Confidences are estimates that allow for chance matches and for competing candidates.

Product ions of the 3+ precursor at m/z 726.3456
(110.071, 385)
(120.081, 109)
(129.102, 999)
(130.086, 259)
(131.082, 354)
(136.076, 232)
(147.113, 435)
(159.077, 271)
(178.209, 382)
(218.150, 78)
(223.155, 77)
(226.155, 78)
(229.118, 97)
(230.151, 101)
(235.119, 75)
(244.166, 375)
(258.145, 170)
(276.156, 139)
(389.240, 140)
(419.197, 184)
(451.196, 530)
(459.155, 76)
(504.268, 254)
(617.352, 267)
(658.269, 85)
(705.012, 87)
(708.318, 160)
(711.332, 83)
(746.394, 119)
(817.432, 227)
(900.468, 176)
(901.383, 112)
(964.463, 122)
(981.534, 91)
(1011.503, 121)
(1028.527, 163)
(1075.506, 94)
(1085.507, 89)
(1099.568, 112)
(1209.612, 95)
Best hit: SATKNM[Oxidation]HDLAQM[Oxidation]AEIDLEK, probability 99%
PTMs: oxidation on M6 and oxidation on M12; Molecular formula: C89H149N25O34S2; Calculated monoisotopic mass: 2176.0140 Da; Explained intensity: 71%; Measured neutral mass: 2176.015 Da
Assigned peaks: 110.07 (H immonium), 129.10 (y1-H2O), 130.09 (y1-NH3), 131.08 (a2), 147.11 (y1), 159.08 (b2), 229.12 (int. DL), 230.15 (int. TK), 258.15 (y2-H2O), 276.16 (y2), 389.24 (y3), 451.20 (b8(2+)), 504.27 (y4), 617.35 (y5), 705.01 (prec-CH4SO(3+)), 746.39 (y6), 817.43 (y7), 900.47 (y8-CH4SO), 901.38 (b8), 964.46 (y8), 1028.53 (y9-CH4SO), 1075.51 (y9-NH3), 1085.51 (b10), 1099.57 (y10-CH4SO)

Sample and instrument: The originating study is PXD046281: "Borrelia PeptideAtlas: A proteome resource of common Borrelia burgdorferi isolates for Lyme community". Species: Borreliella burgdorferi. The sample: run type: fraction series; strain: B31-5A4; extract: total proteome, high pH reversed-phase fractionation; fraction: fraction 1.